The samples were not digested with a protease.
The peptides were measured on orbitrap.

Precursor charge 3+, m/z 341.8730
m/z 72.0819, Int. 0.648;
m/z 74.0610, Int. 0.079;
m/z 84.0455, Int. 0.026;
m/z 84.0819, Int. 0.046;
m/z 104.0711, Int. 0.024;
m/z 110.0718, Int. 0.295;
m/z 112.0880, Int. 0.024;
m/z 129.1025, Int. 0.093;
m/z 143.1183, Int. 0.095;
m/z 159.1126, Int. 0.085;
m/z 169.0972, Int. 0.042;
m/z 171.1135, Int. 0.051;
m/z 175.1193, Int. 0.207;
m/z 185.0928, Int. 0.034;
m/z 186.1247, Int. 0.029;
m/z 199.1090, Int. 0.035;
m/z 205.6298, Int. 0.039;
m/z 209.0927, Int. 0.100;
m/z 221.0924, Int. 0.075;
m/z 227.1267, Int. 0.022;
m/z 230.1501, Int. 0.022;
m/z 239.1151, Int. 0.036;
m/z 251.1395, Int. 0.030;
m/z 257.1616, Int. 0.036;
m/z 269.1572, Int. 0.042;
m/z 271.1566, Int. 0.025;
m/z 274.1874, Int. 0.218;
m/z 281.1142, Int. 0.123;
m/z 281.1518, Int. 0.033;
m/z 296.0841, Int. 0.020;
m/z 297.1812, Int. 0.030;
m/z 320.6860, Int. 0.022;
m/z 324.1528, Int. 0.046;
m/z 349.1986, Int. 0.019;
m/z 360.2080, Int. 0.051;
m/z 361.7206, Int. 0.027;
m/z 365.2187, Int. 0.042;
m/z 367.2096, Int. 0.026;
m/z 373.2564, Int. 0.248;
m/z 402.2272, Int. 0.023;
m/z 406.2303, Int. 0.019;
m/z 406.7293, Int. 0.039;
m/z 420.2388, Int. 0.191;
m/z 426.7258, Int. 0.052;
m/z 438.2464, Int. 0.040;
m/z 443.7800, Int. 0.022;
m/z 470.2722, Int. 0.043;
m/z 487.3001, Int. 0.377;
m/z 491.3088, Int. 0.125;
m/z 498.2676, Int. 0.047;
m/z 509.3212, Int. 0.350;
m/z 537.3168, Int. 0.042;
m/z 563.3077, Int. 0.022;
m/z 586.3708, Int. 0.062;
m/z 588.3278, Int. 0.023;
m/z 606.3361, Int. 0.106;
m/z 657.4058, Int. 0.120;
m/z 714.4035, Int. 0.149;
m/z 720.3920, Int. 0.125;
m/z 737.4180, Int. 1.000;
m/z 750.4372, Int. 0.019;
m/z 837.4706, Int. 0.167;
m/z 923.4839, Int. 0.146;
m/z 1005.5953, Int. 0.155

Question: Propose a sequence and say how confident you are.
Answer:
1) HTKAVNVVR: very high

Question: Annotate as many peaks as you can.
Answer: {"72.0819": "Imm-V", "74.0610": "Imm-T", "84.0819": "Imm-K-NH3", "110.0718": "Imm-H", "112.0880": "Imm-R-NH3", "143.1183": "internal-AV-CO", "171.1135": "internal-AV", "175.1193": "y1", "230.1501": "internal-TK", "239.1151": "b2", "257.1616": "y2-NH3", "269.1572": "b5(2+)", "274.1874": "y2", "349.1986": "b3-H2O", "367.2096": "b3", "373.2564": "y3", "420.2388": "b4-H2O", "438.2464": "b4", "443.7800": "y8(2+)", "470.2722": "y4-NH3", "487.3001": "y4", "509.3212": "a5", "537.3168": "b5", "586.3708": "y5", "657.4058": "y6", "750.4372": "b7"}

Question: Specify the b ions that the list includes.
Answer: b2, b3, b4, b5 and b7.

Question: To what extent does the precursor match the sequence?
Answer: The calculated m/z is 341.8734, so the error is -1.3 ppm.